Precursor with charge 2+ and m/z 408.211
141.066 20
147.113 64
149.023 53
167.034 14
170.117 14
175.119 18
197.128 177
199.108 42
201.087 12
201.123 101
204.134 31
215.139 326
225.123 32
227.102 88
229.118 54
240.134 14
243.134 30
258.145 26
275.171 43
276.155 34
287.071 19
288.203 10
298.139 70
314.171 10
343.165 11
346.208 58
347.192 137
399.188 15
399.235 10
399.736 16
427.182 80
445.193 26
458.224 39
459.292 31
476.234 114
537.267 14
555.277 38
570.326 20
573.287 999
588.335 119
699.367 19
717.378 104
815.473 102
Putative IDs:
- ELPEAEK (prob. 99%)
Organism: Mus musculus
Observed mass: 814.407 Da
Fragment matches: 147.113 (y1) | 199.108 (int(PE-CO)) | 201.087 (int(EA)) | 215.139 (a2) | 225.123 (b2-H2O) | 227.102 (int(PE)) | 243.134 (b2) | 258.145 (y2-H2O) | 276.155 (y2) | 298.139 (int(PEA)) | 347.192 (y3) | 427.182 (int(PEAE)) | 458.224 (y4-H2O) | 476.234 (y4) | 555.277 (y5-H2O) | 573.287 (y5)

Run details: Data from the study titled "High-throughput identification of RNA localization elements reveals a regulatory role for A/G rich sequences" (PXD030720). The biological material was derived from Mus musculus. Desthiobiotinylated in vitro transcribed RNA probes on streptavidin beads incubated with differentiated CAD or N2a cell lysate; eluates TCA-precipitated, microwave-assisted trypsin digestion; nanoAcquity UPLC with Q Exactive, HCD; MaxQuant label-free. Sample conditions: material: RNA pull-down eluate from differentiated neuronal cell lysate; extract: desthiobiotinylated RNA affinity purification. The peptides come from proteins digested with trypsin. Data were collected on Q Exactive HF. Multiply charged fragments may be listed at their singly charged m/z, since the data were charge-deconvoluted.